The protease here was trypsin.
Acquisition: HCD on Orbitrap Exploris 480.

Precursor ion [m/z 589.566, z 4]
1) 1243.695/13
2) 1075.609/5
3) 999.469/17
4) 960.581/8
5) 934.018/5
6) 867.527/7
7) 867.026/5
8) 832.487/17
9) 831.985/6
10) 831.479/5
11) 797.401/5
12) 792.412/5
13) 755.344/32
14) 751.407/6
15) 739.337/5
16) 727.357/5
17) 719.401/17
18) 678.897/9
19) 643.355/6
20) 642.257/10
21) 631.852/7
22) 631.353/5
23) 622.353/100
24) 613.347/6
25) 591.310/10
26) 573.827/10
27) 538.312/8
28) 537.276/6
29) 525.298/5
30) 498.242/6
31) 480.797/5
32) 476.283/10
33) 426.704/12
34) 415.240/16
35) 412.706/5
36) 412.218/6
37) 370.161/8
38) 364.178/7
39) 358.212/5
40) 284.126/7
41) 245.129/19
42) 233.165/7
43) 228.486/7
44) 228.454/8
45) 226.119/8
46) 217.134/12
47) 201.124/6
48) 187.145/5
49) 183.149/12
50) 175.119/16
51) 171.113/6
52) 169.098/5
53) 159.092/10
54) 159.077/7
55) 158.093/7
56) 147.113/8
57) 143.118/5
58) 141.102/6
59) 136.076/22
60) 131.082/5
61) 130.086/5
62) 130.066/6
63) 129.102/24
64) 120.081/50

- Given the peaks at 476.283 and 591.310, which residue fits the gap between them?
  The gap comes to 115.027. The residue that fits is aspartate (D), residue mass 115.027.

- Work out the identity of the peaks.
  y_1 = 175.119; y_4 = 476.283; y_5 = 591.310; y_6 = 719.401; y_7 = 832.487; y_8 = 960.581; y_8²⁺ = 480.797; y_9 = 1075.609; y_9²⁺ = 538.312; y_10²⁺ = 573.827; y_11 = 1243.695; y_11²⁺ = 622.353; y_11³⁺ = 415.240; y_12²⁺ = 678.897; b_6 = 642.257; b_7 = 755.344; b_8²⁺ = 426.704; b_9 = 999.469; y_1-NH3 = 158.093; y_11-H2O²⁺ = 613.347; internal-PA-CO = 141.102; internal-PA = 169.098; internal-PF-CO = 217.134; internal-PF = 245.129; internal-PAD = 284.126; internal-LPF = 358.212; internal-PADK = 412.218; imm. F = 120.081

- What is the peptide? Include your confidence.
  1) FNGHDALPFIPADKLKDLTSR (confidence 99%)

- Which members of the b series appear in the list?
  b6, b7, b8 and b9.